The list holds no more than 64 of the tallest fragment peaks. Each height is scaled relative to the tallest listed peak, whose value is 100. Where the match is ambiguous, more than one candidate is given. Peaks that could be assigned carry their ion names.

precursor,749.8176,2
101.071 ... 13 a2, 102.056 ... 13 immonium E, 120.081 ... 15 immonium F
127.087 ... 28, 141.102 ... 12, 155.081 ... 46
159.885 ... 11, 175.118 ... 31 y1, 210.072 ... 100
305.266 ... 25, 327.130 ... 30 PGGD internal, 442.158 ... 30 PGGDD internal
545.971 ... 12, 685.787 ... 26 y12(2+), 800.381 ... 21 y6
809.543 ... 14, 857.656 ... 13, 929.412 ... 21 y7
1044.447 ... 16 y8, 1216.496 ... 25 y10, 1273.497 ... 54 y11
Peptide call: GAPGGDDEMAEFFR
Match probability: 0.99
Error: +0.8 ppm
Bonds covered: 7 of 13
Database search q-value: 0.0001
Protein match: Probable periplasmic serine endoprotease DegP-like (H16_A2560, Q0K8M8)
Position in protein: 66-79
Order not fixed by the main ion series: G1-A2, G5-D6, M9-F13

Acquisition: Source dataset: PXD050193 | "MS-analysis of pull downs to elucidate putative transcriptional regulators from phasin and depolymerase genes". Organism: Cupriavidus necator H16. Recorded for this sample: strain: Re2058/pCB113 (derived from H16); material: promoter pull-down eluate from crude protein extract; medium: mineral salts medium with canola oil and urea; treatment: promoter DNA pull-down. The proteins underwent trypsin digestion. The experiment used Q Exactive HF as its mass spectrometer. Fragment peaks have been charge-reduced to 1+ wherever their charge could be determined.